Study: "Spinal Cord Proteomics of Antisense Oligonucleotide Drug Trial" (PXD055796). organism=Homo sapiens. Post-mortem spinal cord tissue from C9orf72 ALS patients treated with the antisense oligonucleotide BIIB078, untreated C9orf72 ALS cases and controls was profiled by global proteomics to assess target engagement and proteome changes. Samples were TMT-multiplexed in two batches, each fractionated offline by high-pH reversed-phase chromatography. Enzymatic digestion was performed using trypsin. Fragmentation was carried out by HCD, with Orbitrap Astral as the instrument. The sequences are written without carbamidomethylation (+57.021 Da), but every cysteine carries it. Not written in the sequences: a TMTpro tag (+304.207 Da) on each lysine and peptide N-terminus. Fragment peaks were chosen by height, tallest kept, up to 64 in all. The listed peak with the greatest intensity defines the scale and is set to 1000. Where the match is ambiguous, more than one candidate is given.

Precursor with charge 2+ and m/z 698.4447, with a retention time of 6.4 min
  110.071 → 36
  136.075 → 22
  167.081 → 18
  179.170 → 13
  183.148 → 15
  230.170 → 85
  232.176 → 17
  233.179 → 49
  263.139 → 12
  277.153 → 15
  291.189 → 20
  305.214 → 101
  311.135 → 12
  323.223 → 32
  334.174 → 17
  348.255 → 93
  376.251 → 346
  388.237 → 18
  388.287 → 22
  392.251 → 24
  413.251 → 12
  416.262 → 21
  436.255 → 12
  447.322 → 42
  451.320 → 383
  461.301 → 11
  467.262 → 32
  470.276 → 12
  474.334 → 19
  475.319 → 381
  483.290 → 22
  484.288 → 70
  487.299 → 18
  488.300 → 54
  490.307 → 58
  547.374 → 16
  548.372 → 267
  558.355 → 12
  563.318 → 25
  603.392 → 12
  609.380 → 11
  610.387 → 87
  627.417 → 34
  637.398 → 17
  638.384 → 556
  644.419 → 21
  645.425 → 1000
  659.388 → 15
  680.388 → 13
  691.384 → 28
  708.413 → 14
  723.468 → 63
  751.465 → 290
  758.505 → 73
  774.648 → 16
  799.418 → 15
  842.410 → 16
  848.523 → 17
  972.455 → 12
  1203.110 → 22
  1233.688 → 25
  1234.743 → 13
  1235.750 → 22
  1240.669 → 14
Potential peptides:
  AVYLPPK - 99%
Modified residues: only the fixed ones; Elemental formula: C55[13C]14H112N10[15N]4O15; Mass error: -2.4 ppm; Bonds covered: 6 of 6; Species: Homo sapiens; Precursor neutral mass: 1394.875 Da; Residues the ladder does not order: none
Fragment matches:
136.08 → imm(Y)
263.14 → int. VY
277.15 → int. YL
305.21 → tag ion
348.26 → a1
376.25 → b1
447.32 → a2
451.32 → y1
475.32 → b2
548.37 → y2
610.39 → a3
627.42 → y3-H2O
638.38 → b3
645.43 → y3
723.47 → a4
751.47 → b4
758.51 → y4
848.52 → b5